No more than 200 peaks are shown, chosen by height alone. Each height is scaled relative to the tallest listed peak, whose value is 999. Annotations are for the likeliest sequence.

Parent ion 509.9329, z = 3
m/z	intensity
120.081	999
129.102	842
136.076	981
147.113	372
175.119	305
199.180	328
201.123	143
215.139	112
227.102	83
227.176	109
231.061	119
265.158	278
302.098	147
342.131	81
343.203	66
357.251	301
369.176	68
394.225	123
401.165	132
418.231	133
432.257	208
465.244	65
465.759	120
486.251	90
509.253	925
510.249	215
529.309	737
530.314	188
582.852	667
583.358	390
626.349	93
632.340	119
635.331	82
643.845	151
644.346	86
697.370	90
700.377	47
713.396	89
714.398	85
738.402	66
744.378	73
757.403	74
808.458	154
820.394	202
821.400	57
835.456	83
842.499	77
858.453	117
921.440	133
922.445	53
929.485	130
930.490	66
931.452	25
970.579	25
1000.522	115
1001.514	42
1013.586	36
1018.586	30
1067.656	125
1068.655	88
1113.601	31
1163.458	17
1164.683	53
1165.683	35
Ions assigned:
y1-H2O: 129.102
y1: 147.113
b3: 302.098
y8++: 465.244
y6: 757.403
y7: 858.453
y8: 929.485
y8 iso1: 930.490
y9: 1000.522
y10: 1113.601
Potential peptides:
1) GDEILAATMRPPEK (90%)
Calculated mass: 1526.7763 Da; Error: +0.4 ppm; Protein match: RING-type E3 ubiquitin-protein ligase PPIL2 (Ppil2, Q9D787); Location: 217-230; Protein's organism: Mus musculus; Precursor neutral mass: 1526.777 Da; Order not shown by the fragments: G1-E3, M9-E13

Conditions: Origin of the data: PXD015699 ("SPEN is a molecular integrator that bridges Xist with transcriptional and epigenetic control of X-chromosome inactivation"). Sample: Mus musculus. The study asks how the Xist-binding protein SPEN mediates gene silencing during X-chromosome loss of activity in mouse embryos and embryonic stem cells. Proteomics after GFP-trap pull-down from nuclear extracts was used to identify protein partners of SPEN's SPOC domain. Digestion enzyme: trypsin. Setup: Q Exactive HF-X, HCD.